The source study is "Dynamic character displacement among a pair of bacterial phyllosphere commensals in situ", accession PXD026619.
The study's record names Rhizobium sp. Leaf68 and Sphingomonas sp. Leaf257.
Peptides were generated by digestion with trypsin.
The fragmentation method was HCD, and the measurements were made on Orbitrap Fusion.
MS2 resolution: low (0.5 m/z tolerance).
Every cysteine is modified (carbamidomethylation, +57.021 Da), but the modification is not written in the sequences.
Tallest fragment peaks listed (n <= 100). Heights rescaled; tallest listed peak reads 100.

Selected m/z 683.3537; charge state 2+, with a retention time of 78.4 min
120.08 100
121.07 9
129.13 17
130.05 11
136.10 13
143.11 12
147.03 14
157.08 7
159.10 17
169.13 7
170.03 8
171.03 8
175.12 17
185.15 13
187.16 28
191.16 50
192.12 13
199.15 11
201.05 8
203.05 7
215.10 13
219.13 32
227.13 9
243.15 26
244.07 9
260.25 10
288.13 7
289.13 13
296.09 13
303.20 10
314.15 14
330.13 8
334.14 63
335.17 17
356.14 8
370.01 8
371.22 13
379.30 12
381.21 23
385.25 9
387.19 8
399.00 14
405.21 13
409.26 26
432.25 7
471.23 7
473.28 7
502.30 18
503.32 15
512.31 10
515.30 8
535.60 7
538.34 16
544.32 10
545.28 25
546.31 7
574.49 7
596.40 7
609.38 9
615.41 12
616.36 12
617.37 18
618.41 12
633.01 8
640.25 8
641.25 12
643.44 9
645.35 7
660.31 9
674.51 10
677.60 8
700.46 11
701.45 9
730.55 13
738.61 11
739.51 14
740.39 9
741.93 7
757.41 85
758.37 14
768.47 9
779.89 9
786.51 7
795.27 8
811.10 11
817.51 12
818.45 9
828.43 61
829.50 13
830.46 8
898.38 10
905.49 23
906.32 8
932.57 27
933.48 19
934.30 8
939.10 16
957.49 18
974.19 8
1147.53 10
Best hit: [Gln->pyro-Glu]-QALLEAPDLEQR - 99%
Modifications: cyclisation to pyroglutamate on the N-terminus | Chemical formula: C59H96N16O21 | Explained intensity: 25% | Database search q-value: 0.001
Identified fragments: 757.41 y6 | 828.43 y7 | 409.26 b4 | 545.28 y4 | 381.21 a4 | 957.49 y8 | 175.12 y1 | 538.34 b5 | 758.37 y6 iso1 | 829.50 y7 iso1 | 296.09 b3 | 379.30 y6++ | 674.51 precursor-H2O++ | 303.20 y2 | 609.38 b6 | 660.31 y5 | 432.25 y3 | 546.31 y4 iso1 | 157.08 y1-H2O